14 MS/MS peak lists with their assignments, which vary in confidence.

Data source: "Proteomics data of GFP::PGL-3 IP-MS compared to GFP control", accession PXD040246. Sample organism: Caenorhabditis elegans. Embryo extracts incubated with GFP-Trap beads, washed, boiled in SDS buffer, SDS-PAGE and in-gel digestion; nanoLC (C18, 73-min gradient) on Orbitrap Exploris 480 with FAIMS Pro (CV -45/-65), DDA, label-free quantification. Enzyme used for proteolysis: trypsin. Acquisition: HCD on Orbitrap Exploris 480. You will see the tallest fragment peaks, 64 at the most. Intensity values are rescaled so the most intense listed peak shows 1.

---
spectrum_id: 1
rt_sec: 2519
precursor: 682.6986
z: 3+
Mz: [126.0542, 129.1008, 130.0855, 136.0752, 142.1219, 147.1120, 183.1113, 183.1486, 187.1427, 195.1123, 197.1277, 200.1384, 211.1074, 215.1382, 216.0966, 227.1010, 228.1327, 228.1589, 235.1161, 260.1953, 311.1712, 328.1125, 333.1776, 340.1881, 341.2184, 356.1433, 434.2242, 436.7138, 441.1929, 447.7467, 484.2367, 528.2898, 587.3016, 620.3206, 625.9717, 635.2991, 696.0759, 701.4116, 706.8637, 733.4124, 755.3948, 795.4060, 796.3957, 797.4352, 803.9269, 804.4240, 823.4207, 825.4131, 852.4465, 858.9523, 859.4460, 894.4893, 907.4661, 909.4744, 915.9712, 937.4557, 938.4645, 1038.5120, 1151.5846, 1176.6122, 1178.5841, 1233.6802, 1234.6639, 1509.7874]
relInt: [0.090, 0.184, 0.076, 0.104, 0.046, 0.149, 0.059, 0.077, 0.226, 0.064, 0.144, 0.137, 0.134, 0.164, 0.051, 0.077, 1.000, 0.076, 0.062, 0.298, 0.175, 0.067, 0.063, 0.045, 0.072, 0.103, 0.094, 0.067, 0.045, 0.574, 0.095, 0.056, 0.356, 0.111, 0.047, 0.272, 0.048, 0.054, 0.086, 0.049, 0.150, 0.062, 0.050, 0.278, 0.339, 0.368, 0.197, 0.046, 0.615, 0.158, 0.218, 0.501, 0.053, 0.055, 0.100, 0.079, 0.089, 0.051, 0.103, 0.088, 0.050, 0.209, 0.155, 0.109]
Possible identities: {"LTNPEEKPEIPPIPDDIK with an M+1 precursor": 0.99}
Protein match: Cell death abnormality protein 12 (ced-12, Q8STE5)
Location: 708-725
Order not shown by the fragments: L1-T2, P4-K7, P12-I13, P14-D16
Ion assignments: 147.1120 is y1 +K, 260.1953 is y2 +I, 587.3016 is y5 +PDD, 797.4352 is y7 +PI, 894.4893 is y8 +P, 447.7467 is y8 2+, 1233.6802 is y11 +PEI, 858.9523 is y15 2+, 915.9712 is y16 2+ +N, 215.1382 is b2 +LT, 909.4744 is b8, 1038.5120 is b9 +E, 1151.5846 is b10 +I, 129.1008 is y1-H2O, 130.0855 is y1-NH3, 907.4661 is y16-NH3 2+, 197.1277 is b2-H2O, 311.1712 is b3-H2O, 187.1427 is a2, 328.1125 is internal PDD, 340.1881 is internal PEI, 356.1433 is internal PEE, 441.1929 is internal IPDD, 484.2367 is internal PEEK, 635.2991 is internal PPIPDD

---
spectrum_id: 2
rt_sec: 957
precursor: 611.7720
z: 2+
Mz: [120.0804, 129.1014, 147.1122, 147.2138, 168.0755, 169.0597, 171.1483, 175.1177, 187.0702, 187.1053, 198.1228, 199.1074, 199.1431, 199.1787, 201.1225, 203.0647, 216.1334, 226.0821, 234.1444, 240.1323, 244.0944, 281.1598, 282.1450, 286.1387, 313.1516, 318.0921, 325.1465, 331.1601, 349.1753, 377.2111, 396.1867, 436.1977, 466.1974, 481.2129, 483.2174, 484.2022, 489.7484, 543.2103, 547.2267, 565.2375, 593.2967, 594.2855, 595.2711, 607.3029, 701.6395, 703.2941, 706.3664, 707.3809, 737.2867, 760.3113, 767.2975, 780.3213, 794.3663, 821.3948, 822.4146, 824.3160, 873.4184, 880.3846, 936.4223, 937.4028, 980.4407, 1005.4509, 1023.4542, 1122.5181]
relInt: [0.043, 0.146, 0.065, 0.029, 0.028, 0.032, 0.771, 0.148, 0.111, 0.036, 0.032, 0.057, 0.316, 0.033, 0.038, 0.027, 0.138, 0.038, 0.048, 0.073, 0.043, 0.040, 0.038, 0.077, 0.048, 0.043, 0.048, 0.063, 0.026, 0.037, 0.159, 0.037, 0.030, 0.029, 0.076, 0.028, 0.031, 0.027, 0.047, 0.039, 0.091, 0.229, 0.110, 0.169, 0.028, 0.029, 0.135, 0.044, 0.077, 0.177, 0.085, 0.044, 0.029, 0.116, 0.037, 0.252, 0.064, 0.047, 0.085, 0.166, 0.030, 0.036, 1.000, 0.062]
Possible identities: {"EGVLSD[Carbamidomethyl]ENM[Oxidation]R": 0.75}
Ion assignments: 175.1177 is y1 +R, 436.1977 is y3 +NM[Oxidation], 565.2375 is y4 +E, 737.2867 is y5 +D[Carbamidomethyl], 824.3160 is y6 +S, 937.4028 is y7 +L, 187.0702 is b2 +EG, 286.1387 is b3 +V, 547.2267 is y4-H2O, 169.0597 is b2-H2O

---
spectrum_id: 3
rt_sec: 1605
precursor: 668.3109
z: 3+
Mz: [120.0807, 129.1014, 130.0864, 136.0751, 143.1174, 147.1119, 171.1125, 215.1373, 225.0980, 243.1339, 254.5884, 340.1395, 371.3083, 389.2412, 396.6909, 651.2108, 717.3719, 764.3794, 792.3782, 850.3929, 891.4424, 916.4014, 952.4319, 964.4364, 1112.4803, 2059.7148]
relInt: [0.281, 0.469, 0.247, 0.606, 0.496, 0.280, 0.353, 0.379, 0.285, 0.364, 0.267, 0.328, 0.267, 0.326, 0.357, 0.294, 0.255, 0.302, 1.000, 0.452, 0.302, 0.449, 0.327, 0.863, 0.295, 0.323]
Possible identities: {"VAMAHPNAVM[Oxidation]SC[Carbamidomethyl]NVDLEK with an M+1 precursor": 0.90}
Protein match: Probable coatomer subunit gamma (copg-1, Q22498)
Location: 309-326
Order not shown by the fragments: V1-A2, M3-A8, S11-C12, N13-D15, L16-E17
Ion assignments: 147.1119 is y1 +K, 389.2412 is y3 +LE, 717.3719 is y6 +NVD, 964.4364 is y8 +SC[Carbamidomethyl], 916.4014 is y16 2+, 171.1125 is b2 +VA, 792.3782 is b8, 396.6909 is b8 2+, 891.4424 is b9 +V, 129.1014 is y1-H2O, 130.0864 is y1-NH3, 143.1174 is a2, 764.3794 is a8, 215.1373 is internal LE-CO, 243.1339 is internal LE, 340.1395 is internal MAH

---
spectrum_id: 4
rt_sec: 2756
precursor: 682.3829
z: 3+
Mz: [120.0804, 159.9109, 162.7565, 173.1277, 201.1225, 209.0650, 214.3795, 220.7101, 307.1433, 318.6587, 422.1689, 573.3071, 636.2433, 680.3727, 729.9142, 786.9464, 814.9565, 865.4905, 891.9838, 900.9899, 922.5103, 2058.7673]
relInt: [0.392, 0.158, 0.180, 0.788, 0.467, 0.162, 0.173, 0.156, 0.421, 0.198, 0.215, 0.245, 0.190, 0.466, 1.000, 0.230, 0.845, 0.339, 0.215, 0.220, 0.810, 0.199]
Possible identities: {"SLNTGIVTLVNYGNRVPAR with an M+1 precursor": 0.90}
Protein match: Disintegrin and metalloproteinase domain-containing protein 10 homolog (sup-17, G5EFD9)
Location: 400-418
Order not shown by the fragments: S1-L2, G5-I6, T8-L9, V10-R19
Ion assignments: 573.3071 is y10 2+, 680.3727 is y12 2+ +TL, 729.9142 is y13 2+ +V, 814.9565 is y15 2+ +GI, 865.4905 is y16 2+ +T, 922.5103 is y17 2+ +N, 201.1225 is b2 +SL, 173.1277 is a2

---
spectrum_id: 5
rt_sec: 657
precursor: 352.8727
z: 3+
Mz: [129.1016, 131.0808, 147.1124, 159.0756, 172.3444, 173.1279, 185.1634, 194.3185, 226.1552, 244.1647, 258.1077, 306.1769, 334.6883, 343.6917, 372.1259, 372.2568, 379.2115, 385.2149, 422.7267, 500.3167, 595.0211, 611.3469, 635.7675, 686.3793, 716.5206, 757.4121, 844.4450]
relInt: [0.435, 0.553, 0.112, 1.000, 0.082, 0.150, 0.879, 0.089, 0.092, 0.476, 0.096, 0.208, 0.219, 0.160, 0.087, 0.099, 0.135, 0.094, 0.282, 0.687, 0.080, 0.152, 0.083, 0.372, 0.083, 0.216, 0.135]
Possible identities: {"VISAE[Carbamidomethyl]GAKPK": 0.75}
Ion assignments: 147.1124 is y1 +K, 244.1647 is y2 +P, 372.2568 is y3 +K, 500.3167 is y5 +GA, 686.3793 is y6 +E[Carbamidomethyl], 343.6917 is y6 2+, 757.4121 is y7 +A, 379.2115 is y7 2+, 844.4450 is y8 +S, 422.7267 is y8 2+, 129.1016 is y1-H2O, 226.1552 is y2-H2O, 334.6883 is y6-H2O 2+, 185.1634 is a2, 131.0808 is internal SA-CO, 159.0756 is internal SA, 258.1077 is internal AE[Carbamidomethyl]

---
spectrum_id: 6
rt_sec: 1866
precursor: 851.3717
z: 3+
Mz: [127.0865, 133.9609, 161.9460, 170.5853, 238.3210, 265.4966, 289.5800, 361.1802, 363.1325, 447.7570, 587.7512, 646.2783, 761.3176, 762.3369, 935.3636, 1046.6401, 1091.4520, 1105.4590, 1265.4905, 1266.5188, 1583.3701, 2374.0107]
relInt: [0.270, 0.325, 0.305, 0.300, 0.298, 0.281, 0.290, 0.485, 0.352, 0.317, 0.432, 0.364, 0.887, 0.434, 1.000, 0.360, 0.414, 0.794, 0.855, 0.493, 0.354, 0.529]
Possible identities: {"TNM[Oxidation]PSVASQNQLC[Carbamidomethyl]GLC[Propionamide]GNNDGER": 0.40}
Ion assignments: 361.1802 is y3 +GER, 761.3176 is y7, 935.3636 is y8 +C[Propionamide], 1105.4590 is y10 +GL, 1265.4905 is y11 +C[Carbamidomethyl], 363.1325 is b3 +TNM[Oxidation], 646.2783 is b6 +PSV

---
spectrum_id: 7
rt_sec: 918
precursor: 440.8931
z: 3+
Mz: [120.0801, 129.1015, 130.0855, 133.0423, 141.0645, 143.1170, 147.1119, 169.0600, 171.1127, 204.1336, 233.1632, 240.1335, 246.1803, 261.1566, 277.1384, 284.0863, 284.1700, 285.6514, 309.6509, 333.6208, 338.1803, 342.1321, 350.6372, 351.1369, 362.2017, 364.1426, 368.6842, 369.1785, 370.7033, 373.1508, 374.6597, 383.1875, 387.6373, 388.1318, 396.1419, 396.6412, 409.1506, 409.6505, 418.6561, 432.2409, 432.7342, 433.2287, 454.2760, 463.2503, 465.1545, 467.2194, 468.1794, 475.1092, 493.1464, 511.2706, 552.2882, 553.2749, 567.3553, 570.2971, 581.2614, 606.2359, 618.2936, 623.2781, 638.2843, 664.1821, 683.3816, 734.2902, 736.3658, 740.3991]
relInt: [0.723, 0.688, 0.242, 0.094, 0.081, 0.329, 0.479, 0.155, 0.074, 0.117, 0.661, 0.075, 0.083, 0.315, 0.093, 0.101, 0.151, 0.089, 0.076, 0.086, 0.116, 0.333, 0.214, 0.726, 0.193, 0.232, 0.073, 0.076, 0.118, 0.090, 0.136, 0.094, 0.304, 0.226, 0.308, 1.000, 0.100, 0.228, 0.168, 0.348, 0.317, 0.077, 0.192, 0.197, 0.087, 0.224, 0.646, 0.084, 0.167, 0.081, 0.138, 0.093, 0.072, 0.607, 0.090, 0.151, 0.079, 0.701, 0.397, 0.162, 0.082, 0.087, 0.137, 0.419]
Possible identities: {"QGD[Dehydrated]QGIGIGTQHK": 0.60}
Ion assignments: 147.1119 is y1 +K, 284.1700 is y2 +H, 570.2971 is y5 +GTQ, 285.6514 is y5 2+, 683.3816 is y6 +I, 740.3991 is y7 +G, 370.7033 is y7 2+, 468.1794 is b5, 581.2614 is b6 +I, 638.2843 is b7 +G, 129.1015 is y1-H2O, 130.0855 is y1-NH3, 552.2882 is y5-H2O, 277.1384 is y5-NH3 2+, 511.2706 is y10-NH3 2+, 169.0600 is b2-NH3

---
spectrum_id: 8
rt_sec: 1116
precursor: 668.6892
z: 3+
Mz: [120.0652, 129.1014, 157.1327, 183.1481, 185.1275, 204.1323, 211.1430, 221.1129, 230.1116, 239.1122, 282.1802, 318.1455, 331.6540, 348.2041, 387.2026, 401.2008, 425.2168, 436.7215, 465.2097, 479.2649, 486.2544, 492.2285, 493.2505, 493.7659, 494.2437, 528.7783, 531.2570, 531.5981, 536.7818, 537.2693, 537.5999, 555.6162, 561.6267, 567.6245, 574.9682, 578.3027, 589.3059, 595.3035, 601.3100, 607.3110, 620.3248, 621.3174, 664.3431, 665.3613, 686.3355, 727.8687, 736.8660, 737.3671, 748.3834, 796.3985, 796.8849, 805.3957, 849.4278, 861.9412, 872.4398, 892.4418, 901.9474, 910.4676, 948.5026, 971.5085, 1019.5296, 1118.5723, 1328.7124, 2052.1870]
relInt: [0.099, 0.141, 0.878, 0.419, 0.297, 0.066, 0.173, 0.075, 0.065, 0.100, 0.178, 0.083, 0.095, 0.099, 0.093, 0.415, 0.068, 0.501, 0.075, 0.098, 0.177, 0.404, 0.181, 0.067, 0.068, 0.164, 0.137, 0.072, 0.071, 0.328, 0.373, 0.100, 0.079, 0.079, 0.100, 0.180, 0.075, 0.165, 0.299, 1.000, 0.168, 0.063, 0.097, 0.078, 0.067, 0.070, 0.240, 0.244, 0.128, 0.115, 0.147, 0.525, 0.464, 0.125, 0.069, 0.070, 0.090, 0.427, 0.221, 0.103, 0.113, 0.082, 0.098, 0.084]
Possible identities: {"ALPIHTSAGHAVTQKPSSTT": 0.99}
Precursor mass error: +1.1 ppm
Protein match: Stress-induced protein 1 (sip-1, Q20363)
Location: 135-154
Specificity: one end was not made by the enzyme
Order not shown by the fragments: A1-L2, S7-A8, G9-H10, P16-S18
Ion assignments: 120.0652 is y1 +T, 221.1129 is y2 +T, 492.2285 is y5 +PSS, 620.3248 is y6 +K, 748.3834 is y7 +Q, 849.4278 is y8 +T, 425.2168 is y8 2+, 948.5026 is y9 +V, 1019.5296 is y10 +A, 607.3110 is y12 2+ +GH, 686.3355 is y14 2+ +SA, 736.8660 is y15 2+ +T, 805.3957 is y16 2+ +H, 861.9412 is y17 2+ +I, 910.4676 is y18 2+ +P, 185.1275 is b2 +AL, 282.1802 is b3 +P, 528.7783 is b11 2+, 727.8687 is y15-H2O 2+, 796.3985 is y16-H2O 2+, 796.8849 is y16-NH3 2+, 901.9474 is y18-NH3 2+, 157.1327 is a2, 183.1481 is internal LP-CO, 211.1430 is internal LP, 230.1116 is internal TQ, 239.1122 is internal HT, 348.2041 is internal PIH, 737.3671 is y15 2+ 13C

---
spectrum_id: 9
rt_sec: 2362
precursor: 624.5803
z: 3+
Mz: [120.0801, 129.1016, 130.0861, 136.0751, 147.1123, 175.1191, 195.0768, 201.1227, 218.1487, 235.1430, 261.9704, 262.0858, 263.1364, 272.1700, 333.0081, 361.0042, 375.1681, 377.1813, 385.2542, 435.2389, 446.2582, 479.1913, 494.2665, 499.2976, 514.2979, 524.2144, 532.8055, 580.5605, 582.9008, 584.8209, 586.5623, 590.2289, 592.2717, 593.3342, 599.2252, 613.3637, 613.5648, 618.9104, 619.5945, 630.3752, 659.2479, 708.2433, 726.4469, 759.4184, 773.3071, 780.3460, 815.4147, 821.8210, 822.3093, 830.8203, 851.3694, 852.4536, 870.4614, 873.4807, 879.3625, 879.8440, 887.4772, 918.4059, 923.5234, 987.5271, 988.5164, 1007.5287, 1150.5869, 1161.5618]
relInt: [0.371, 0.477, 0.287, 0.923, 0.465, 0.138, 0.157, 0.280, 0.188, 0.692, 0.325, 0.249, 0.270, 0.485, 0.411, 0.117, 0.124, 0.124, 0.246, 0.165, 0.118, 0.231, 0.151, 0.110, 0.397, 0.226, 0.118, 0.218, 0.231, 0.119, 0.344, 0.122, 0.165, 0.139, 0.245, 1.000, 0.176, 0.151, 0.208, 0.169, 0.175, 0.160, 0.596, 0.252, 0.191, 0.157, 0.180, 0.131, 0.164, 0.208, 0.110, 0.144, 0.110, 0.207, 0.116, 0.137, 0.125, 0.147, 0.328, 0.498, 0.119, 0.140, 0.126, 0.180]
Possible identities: {"NPDDISNEEYAEFYK with a calcium ion in place of two protons (+37.947 Da); the site is not settled": 0.40}
Ion assignments: 147.1123 is y1 +K, 659.2479 is y10 2+, 773.3071 is y12 2+ +DI, 830.8203 is y13 2+ +D, 879.3625 is y14 2+ +P, 129.1016 is y1-H2O, 130.0861 is y1-NH3, 821.8210 is y13-H2O 2+, 822.3093 is y13-NH3 2+, 195.0768 is b2-NH3, 618.9104 is precursor-NH3 3+, 120.0801 is imm F, 136.0751 is imm Y

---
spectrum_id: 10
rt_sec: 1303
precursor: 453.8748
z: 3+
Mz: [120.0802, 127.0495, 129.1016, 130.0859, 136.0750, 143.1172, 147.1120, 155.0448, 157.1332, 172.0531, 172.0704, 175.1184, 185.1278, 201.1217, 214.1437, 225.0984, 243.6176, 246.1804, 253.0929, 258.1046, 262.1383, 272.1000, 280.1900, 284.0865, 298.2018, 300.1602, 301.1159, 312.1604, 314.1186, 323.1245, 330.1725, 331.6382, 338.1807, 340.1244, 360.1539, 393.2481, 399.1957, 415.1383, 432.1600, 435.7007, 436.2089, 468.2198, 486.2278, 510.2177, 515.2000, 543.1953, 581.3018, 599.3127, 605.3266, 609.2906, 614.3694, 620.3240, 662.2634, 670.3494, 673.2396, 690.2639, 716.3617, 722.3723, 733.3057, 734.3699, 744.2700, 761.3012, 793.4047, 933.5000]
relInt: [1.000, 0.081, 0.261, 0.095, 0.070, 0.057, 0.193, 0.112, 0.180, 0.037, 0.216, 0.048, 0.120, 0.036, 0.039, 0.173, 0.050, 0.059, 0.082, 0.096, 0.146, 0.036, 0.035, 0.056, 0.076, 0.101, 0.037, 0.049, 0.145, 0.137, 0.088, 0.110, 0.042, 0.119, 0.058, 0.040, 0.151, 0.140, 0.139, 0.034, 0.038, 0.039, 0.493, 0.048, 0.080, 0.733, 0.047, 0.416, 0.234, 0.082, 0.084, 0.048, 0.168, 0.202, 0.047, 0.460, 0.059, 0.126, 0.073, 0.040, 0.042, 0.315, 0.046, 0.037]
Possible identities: {"C[Pyro-carbamidomethyl]RDQFAISHDK": 0.70}
Ion assignments: 147.1120 is y1 +K, 262.1383 is y2 +D, 399.1957 is y3 +H, 486.2278 is y4 +S, 243.6176 is y4 2+, 599.3127 is y5 +I, 300.1602 is y5 2+, 670.3494 is y6 +A, 415.1383 is b3 +C[Pyro-carbamidomethyl]RD, 543.1953 is b4 +Q, 272.1000 is b4 2+, 690.2639 is b5 +F, 761.3012 is b6 +A, 129.1016 is y1-H2O, 130.0859 is y1-NH3, 468.2198 is y4-H2O, 581.3018 is y5-H2O, 673.2396 is b5-NH3, 744.2700 is b6-NH3, 515.2000 is a4, 662.2634 is a5, 733.3057 is a6, 157.1332 is internal AI-CO, 185.1278 is internal AI, 201.1217 is internal IS, 225.0984 is internal SH, 253.0929 is internal HD, 338.1807 is internal ISH, 340.1244 is internal SHD, 120.0802 is imm F

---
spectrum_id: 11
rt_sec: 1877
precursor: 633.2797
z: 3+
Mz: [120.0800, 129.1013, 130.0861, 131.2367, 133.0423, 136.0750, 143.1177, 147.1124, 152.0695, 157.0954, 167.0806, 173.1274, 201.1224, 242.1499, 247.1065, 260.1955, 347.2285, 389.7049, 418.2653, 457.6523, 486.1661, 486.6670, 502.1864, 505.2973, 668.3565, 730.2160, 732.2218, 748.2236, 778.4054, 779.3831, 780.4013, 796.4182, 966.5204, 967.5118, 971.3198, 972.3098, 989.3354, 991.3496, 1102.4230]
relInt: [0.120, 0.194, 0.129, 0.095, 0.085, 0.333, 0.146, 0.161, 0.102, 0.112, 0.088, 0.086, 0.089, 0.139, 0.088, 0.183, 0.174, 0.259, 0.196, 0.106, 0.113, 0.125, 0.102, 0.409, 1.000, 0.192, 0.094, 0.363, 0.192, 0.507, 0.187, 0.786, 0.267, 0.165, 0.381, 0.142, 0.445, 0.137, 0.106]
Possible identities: {"SYSM[Dioxidation]SC[Carbamidomethyl]PSGLQYSASLK": 0.85}
Precursor mass error: -3.2 ppm
Protein match: Probable endochitinase (cht-1, Q11174)
Location: 506-522
Order not shown by the fragments: S1-C6, P7-S8
Ion assignments: 147.1124 is y1 +K, 260.1955 is y2 +L, 347.2285 is y3 +S, 418.2653 is y4 +A, 505.2973 is y5 +S, 668.3565 is y6 +Y, 796.4182 is y7 +Q, 966.5204 is y9 +GL, 748.2236 is b6, 989.3354 is b9 +PSG, 1102.4230 is b10 +L, 129.1013 is y1-H2O, 130.0861 is y1-NH3, 201.1224 is y4-NH3 2+, 778.4054 is y7-H2O, 779.3831 is y7-NH3, 389.7049 is y7-H2O 2+, 730.2160 is b6-H2O, 971.3198 is b9-H2O, 242.1499 is internal LQ, 133.0423 is imm C(cam), 136.0750 is imm Y

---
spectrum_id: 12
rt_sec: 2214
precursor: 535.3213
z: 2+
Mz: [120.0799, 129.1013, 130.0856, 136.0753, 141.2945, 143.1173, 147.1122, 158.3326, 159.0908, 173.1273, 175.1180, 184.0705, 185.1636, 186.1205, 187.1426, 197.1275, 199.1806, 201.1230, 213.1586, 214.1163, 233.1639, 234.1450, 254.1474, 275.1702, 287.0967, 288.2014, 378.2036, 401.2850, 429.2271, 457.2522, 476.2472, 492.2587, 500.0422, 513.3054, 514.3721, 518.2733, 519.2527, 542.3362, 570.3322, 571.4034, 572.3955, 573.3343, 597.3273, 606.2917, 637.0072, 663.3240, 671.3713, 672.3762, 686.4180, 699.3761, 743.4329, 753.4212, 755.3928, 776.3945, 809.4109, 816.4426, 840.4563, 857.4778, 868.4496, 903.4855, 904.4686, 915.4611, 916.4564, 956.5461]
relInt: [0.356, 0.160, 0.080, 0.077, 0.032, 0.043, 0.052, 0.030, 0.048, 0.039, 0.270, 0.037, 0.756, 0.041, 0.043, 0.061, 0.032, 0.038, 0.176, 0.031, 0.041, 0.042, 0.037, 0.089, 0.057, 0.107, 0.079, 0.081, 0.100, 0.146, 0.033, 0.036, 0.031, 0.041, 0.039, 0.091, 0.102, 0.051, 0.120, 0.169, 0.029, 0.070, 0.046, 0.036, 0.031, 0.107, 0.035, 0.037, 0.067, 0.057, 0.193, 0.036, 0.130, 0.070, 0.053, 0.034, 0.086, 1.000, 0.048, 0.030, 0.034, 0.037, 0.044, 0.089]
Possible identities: {"LVND[Carbamidomethyl]GLIIR": 0.70}
Ion assignments: 175.1180 is y1 +R, 288.2014 is y2 +I, 401.2850 is y3 +I, 514.3721 is y4 +L, 743.4329 is y6 +D[Carbamidomethyl]G, 857.4778 is y7 +N, 956.5461 is y8 +V, 213.1586 is b2 +LV, 840.4563 is y7-NH3, 185.1636 is a2, 214.1163 is internal VN, 287.0967 is internal ND[Carbamidomethyl]

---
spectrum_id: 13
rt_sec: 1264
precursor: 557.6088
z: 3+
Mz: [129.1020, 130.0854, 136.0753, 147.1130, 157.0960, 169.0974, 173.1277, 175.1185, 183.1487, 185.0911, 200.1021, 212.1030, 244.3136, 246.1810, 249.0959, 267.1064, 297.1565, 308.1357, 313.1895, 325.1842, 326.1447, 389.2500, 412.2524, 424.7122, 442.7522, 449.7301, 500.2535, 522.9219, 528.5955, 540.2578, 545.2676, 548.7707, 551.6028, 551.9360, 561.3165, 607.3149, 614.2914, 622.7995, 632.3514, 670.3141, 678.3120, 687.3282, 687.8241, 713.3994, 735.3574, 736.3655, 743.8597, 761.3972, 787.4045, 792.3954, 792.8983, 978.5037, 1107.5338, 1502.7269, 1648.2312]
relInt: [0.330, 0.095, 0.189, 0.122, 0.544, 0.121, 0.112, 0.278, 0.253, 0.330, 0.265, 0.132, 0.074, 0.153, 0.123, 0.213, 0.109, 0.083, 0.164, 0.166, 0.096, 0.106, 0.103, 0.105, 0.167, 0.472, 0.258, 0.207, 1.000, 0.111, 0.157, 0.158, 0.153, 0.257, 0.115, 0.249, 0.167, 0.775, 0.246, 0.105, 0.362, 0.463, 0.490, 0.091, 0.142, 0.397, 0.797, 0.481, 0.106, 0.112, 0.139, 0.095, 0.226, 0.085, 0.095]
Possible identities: {"SPIEHENKEW[Dioxidation]TLR": 0.90}
Precursor mass error: -0.9 ppm
Protein match: Vitellogenin-4 (vit-4, P18947)
Location: 1114-1126
Order not shown by the fragments: N7-K8, T11-L12
Ion assignments: 175.1185 is y1 +R, 389.2500 is y3 +TL, 607.3149 is y4 +W[Dioxidation], 736.3655 is y5 +E, 978.5037 is y7 +NK, 1107.5338 is y8 +E, 622.7995 is y9 2+ +H, 687.3282 is y10 2+ +E, 743.8597 is y11 2+ +I, 792.3954 is y12 2+ +P, 528.5955 is y12 3+, 185.0911 is b2 +SP, 545.2676 is y8-H2O 2+, 614.2914 is y9-NH3 2+, 678.3120 is y10-H2O 2+, 735.3574 is y11-NH3 2+, 157.0960 is a2, 551.6028 is precursor-H2O 3+, 551.9360 is precursor-NH3 3+, 249.0959 is internal EH-H2O, 267.1064 is internal EH, 687.8241 is y10 2+ 13C, 792.8983 is y12 2+ 13C

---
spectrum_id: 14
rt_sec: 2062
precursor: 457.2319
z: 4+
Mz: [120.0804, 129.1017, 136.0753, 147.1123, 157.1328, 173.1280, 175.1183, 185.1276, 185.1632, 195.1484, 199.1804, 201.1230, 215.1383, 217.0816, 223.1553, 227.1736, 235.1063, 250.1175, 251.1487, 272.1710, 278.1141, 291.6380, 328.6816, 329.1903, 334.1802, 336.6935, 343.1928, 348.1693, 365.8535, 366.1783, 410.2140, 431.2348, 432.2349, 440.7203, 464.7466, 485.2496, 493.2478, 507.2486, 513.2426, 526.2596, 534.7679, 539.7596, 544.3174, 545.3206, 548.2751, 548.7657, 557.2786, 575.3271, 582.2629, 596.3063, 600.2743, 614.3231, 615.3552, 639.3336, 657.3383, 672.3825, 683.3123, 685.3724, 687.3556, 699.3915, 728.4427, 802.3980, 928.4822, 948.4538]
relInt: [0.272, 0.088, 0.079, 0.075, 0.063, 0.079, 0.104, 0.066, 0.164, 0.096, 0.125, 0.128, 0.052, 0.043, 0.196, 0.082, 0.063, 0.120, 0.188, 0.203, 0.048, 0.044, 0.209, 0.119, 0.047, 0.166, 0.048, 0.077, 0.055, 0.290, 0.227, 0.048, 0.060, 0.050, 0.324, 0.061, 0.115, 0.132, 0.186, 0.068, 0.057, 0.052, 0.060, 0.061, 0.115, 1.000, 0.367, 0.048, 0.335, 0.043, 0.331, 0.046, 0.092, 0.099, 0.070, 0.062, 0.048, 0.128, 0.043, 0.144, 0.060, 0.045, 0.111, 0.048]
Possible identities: {"HIDFSLQS[Dehydrated]PYGGGRPGR": 0.85}
Precursor mass error: -1.9 ppm
Protein match: Small ribosomal subunit protein uS4 (rps-9, Q20228)
Location: 155-171
Order not shown by the fragments: H1-I2, S8-P9, G11-R14, P15-G16
Ion assignments: 175.1183 is y1 +R, 329.1903 is y3 +PG, 328.6816 is y7 2+, 410.2140 is y8 2+ +Y, 493.2478 is y10 2+ +S[Dehydrated]P, 557.2786 is y11 2+ +Q, 657.3383 is y13 2+ +SL, 251.1487 is b2 +HI, 366.1783 is b3 +D, 513.2426 is b4 +F, 600.2743 is b5 +S, 639.3336 is y7-NH3, 802.3980 is y8-NH3, 548.2751 is y11-H2O 2+, 548.7657 is y11-NH3 2+, 348.1693 is b3-H2O, 582.2629 is b5-H2O, 291.6380 is b5-H2O 2+, 223.1553 is a2, 485.2496 is a4, 173.1280 is internal SL-CO, 201.1230 is internal SL, 235.1063 is internal FS, 278.1141 is internal YGG, 120.0804 is imm F, 136.0753 is imm Y